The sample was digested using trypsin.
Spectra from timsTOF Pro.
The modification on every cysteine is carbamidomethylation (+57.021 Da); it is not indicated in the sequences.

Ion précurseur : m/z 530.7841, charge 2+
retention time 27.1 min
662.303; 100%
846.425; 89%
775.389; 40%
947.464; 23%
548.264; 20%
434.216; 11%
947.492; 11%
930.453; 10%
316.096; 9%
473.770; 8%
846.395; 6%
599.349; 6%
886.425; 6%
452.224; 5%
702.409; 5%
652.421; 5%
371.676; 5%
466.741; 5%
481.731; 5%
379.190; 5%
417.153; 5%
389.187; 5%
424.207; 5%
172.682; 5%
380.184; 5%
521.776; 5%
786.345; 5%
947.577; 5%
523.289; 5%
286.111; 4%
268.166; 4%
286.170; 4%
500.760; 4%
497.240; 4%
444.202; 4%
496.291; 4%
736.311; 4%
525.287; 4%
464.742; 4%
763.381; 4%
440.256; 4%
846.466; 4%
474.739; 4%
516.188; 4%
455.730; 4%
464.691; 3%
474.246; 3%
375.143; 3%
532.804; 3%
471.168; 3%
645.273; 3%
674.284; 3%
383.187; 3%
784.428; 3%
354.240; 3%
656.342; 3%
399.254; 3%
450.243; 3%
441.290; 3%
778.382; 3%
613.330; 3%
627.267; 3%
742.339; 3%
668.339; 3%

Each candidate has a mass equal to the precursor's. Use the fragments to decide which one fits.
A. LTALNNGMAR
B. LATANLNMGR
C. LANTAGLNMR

The answer is LTALNNGMAR, option A.

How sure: 0.99
Interpreted peaks: 268.166 = b3-H2O; 399.254 = b4; 417.153 = int NNGM; 434.216 = y4; 474.246 = y9^2; 521.776 = prec-H2O^2; 548.264 = y5; 645.273 = y6-NH3; 662.303 = y6; 775.389 = y7; 846.425 = y8; 930.453 = y9-NH3; 947.464 = y9